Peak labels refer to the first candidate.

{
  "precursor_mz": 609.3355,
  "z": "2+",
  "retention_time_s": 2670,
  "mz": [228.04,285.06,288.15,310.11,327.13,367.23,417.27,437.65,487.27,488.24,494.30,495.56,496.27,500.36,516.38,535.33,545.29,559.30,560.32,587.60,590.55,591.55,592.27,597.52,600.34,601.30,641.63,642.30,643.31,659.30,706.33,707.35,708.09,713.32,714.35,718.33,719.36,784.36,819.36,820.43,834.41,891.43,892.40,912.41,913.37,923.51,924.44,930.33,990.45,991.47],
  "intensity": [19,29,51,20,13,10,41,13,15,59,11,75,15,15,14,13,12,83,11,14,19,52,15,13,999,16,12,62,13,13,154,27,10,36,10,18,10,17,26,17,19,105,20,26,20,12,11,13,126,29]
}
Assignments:
288.15 y2
417.27 y3
488.24 y4
559.30 y5
706.33 y6
891.43 y8
990.45 y9
642.30 b6-17
713.32 b7-17
912.41 b9-18
600.34 prec-18^2
560.32 y5 13C
643.31 b6-17 13C
707.35 y6 13C
714.35 b7-17 13C
892.40 y8 13C
991.47 y9 13C
Putative peptide: QVVGQFAAEIR (99%)
Modifications: none
Monoisotopic mass: 1216.6564 Da
Explained intensity: 76%
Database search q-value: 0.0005

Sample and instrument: The peptides result from digestion with trypsin. MS2 spectra: CID, acquired on LTQ Orbitrap Velos. Fragments were measured at unit resolution, so match them within 0.5 m/z.